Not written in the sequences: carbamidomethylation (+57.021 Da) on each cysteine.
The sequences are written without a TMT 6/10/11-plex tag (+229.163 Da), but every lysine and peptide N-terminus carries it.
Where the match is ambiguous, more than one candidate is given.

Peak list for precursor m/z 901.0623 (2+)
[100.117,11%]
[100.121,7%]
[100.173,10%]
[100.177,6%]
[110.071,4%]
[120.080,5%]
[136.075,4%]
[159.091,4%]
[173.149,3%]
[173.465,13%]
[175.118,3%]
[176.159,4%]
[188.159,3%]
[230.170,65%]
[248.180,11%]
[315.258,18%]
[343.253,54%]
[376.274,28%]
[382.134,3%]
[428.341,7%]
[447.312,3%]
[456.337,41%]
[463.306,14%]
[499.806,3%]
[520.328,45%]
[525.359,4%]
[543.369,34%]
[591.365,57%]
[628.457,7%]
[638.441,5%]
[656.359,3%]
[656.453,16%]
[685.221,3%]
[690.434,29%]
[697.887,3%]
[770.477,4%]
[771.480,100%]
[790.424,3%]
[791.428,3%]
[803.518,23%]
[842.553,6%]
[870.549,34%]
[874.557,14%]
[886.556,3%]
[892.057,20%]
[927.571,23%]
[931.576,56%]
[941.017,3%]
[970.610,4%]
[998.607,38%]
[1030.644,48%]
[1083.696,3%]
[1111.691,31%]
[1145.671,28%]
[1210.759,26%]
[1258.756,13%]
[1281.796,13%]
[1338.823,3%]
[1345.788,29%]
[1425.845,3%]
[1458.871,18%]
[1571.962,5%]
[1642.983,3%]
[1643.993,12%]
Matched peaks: {"y1 +K": 376.274, "y2 +S": 463.306, "y3 +G": 520.328, "y4 +A": 591.365, "y5 +V": 690.434, "y6 +L": 803.518, "y7 +A": 874.557, "y8 +G": 931.576, "y9 +V": 1030.644, "y10 +D": 1145.671, "y11 +L": 1258.756, "y12 +S": 1345.788, "y13 +L": 1458.871, "b1 +L": 343.253, "b2 +L": 456.337, "b3 +S": 543.369, "b4 +L": 656.453, "b5 +D": 771.480, "b6 +V": 870.549, "b7 +G": 927.571, "b8 +A": 998.607, "b9 +L": 1111.691, "b10 +V": 1210.759, "b11 +A": 1281.796, "b12 +G": 1338.823, "b13 +S": 1425.845, "b3-18": 525.359, "b4-18": 638.441, "a1": 315.258, "a2": 428.341, "a4": 628.457, "a6": 842.553, "a8": 970.610, "a9": 1083.696, "prec-18^2": 892.057, "whole tag": 230.170}
Sequence: LLSLDVGALVAGSK [confident, 99%]
PTMs: only the fixed ones; Theoretical neutral mass: 1800.1126 Da; Backbone bonds with an ion: 13 of 13; Protein match: Putative heat shock protein (CTHT_0022720, G0S4G4); Protein positions: 254-267; Precursor neutral mass: 1800.110 Da

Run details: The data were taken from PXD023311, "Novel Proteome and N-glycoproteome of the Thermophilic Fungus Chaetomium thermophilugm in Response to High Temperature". The specimen is from Thermochaetoides thermophila. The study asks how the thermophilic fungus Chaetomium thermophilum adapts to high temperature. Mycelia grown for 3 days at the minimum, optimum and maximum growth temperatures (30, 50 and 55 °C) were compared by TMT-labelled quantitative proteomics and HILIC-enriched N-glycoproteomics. Sample details: strain: CGMCC 3.17990; material: mycelium; medium: CCM medium; time: 3 days growth; temperature: 30, 50 and 55 °C mixed in one TMT set; fraction: 8. Cleavage enzyme: trypsin. Run on Q Exactive Plus, fragmented with HCD.